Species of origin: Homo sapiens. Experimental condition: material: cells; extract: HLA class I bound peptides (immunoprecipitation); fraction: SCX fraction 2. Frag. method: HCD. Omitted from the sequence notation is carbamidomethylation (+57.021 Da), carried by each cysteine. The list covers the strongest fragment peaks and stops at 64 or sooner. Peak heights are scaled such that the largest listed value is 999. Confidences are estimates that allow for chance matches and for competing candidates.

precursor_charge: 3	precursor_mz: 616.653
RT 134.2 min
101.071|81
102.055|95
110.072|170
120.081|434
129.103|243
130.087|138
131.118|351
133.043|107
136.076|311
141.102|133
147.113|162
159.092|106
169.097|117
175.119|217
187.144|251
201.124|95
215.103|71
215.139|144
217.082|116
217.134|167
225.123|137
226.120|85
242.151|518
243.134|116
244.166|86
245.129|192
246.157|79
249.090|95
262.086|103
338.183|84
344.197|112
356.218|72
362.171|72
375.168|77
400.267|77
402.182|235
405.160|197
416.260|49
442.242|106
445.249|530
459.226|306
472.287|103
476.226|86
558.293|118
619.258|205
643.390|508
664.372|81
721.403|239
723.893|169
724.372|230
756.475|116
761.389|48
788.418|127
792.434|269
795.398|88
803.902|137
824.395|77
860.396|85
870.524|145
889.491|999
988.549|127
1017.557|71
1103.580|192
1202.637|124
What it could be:
#1 LQCPFVDVPAGTYPRK 0.99
Calculated mass: 1846.9400 Da; Share of listed intensity explained: 63%; Backbone bonds with an ion: 11 of 15; Species: Homo sapiens
Assignments: immonium Q at 101.071, immonium F at 120.081, y1-H2O at 129.103, y1-NH3 at 130.087, immonium C(cam) at 133.043, immonium Y at 136.076, internal-PA-CO at 141.102, y1 at 147.113, internal-PA at 169.097, internal-VD at 215.103, internal-PF-CO at 217.134, b2-NH3 at 225.123, internal-PAG at 226.120, b2 at 242.151, internal-PF at 245.129, internal-PFV at 344.197, internal-FVD at 362.171, y3 at 400.267, b3 at 402.182, internal-CPF at 405.160, y8++ at 445.249, internal-PFVD at 459.226, internal-PFVDV at 558.293, y5 at 664.372, y6 at 721.403, y13++ at 723.893, y7 at 792.434, y14-NH3++ at 795.398, y14++ at 803.902, b7 at 860.396, y8 at 889.491, y9 at 988.549, y10 at 1103.580, y11 at 1202.637